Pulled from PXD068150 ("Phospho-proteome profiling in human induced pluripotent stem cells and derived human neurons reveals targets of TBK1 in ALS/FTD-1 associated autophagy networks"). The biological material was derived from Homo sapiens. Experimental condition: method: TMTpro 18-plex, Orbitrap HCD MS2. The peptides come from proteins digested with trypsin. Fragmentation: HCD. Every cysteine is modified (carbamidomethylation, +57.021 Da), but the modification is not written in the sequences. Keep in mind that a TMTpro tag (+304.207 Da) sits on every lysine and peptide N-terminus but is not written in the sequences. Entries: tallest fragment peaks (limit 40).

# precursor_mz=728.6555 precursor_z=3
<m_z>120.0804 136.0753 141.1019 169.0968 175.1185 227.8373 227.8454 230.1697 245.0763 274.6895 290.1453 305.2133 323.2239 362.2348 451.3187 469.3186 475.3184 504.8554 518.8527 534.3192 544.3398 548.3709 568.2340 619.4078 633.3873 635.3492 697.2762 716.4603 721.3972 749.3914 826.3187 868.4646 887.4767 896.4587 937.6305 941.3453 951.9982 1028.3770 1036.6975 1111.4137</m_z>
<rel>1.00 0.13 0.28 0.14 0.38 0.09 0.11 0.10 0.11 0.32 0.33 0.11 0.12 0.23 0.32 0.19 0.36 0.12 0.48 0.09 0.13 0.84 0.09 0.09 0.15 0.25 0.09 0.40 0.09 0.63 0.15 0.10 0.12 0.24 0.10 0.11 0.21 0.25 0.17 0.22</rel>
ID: GLCNFLM(+15.99)SDEEYDDR
Match confidence: 99%
Alternatives: none
Modifications: oxidation on M7
Calculated mass: 2182.9472 Da
Precursor error: -1.1 ppm
Share of listed intensity explained: 52%
Bond coverage: 12 of 14
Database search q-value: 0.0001
Species: Homo sapiens
Observed mass: 2182.945 Da
Interpreted peaks:
175.1185  y1
290.1453  y2
568.2340  y4
697.2762  y5
826.3187  y6
941.3453  y7
1028.3770  y8
362.2348  b1
475.3184  b2
635.3492  b3
749.3914  b4
896.4587  b5
1111.4137  y9-CH4SO
721.3972  a4
868.4646  a5
245.0763  DE internal
120.0804  imm. F
136.0753  imm. Y
305.2133  tag ion